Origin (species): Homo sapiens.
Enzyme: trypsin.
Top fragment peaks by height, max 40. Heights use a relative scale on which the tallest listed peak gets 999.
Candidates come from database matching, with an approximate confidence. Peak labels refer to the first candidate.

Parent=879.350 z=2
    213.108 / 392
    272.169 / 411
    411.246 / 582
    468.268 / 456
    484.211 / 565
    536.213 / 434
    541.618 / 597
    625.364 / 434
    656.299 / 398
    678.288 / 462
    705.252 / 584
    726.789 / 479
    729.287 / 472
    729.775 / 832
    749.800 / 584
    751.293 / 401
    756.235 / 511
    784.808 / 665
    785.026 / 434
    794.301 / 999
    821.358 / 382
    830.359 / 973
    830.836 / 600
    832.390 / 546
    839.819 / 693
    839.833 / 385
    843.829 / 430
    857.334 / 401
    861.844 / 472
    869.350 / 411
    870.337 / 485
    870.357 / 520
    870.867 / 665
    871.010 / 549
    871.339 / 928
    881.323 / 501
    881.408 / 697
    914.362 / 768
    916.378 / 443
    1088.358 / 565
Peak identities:
| m/z | ion |
|---|---|
| 411.246 | y(3) |
| 729.287 | y(11)++ |
| 784.808 | y(12)-NH3++ |
| 830.359 | precursor-H3PO4++ |
| 843.829 | y(13)++ |
| 870.337 | precursor-H2O++ |
| 914.362 | y(6) |
Leading candidate: ATQGEQDNY(ph)EMHVR - very likely
Chemical formula: C68H105N22O29PS
Calculated monoisotopic mass: 1756.6876 Da
Protein match: Mediator of RNA polymerase II transcription subunit 22 (MED22, Q15528)
Position in protein: 51-64
Organism: Homo sapiens
Precursor neutral mass: 1756.685 Da
Order taken from the database: T2-Q3, G4-N8, Y9-M11, H12-R14